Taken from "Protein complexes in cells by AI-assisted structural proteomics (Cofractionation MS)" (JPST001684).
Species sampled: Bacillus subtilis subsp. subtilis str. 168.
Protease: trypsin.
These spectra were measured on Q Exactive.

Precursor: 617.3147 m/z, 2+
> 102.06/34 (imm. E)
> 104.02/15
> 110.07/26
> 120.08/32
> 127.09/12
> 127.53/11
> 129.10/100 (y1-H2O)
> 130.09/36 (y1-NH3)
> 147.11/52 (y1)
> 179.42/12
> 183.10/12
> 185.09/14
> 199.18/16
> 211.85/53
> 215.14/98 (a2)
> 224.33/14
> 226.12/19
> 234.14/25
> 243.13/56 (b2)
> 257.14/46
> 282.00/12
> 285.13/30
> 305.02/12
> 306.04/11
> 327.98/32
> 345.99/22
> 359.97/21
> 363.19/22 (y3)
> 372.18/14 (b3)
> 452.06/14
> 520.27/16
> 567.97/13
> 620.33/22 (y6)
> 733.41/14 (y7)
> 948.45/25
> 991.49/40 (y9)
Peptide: LEEELSAVSEK
Confidence in the match: 0.99
Lower-ranked matches: none found
Modifications: none
Chemical formula: C52H88N12O22
Monoisotopic mass: 1232.6136 Da
Precursor mass error: +1.0 ppm
Share of listed intensity explained: 49%
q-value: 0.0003
Protein match: Chromosome partition protein Smc (smc, P51834)
Protein positions: 773-783
Taxon: Bacillus subtilis